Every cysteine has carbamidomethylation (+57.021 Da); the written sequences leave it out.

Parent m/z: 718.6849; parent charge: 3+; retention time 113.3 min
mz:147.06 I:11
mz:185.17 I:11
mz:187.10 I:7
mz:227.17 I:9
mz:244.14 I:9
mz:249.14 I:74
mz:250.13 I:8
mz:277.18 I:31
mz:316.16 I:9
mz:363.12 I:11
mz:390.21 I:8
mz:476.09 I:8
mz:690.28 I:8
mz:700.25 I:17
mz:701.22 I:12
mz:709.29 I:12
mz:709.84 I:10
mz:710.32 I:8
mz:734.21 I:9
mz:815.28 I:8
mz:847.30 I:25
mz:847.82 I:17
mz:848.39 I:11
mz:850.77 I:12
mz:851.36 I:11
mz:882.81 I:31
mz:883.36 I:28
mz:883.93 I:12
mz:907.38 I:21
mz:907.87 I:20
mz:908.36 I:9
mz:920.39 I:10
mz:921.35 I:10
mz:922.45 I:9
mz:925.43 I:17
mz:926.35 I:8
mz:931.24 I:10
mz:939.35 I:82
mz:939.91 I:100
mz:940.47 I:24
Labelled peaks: 147.06 is y1 +K, 363.12 is y3 +SE, 476.09 is y4 +I, 734.21 is y12++, 847.30 is y14++ +NI, 882.81 is y15++ +A, 939.35 is y16++ +L, 277.18 is b2 +YI, 390.21 is b3 +L, 249.14 is a2
Ranking: {"YILANIGDHFCQM(+15.99)VISEK": "very high, 99%"}
Modifications: oxidation on M13
Matched intensity: 39%
Cleavages seen: 7 of 17
From protein: Lysine-specific demethylase 3A (Kdm3a, Q6PCM1)
Protein positions: 620-637
Precursor neutral mass: 2153.033 Da

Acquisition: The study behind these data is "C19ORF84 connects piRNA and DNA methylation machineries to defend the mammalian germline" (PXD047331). The origin of the sample is Mus musculus. Digestion: trypsin. Which instrument and fragmentation? Orbitrap Fusion Lumos and HCD. Fragment m/z values are accurate only to about 0.5.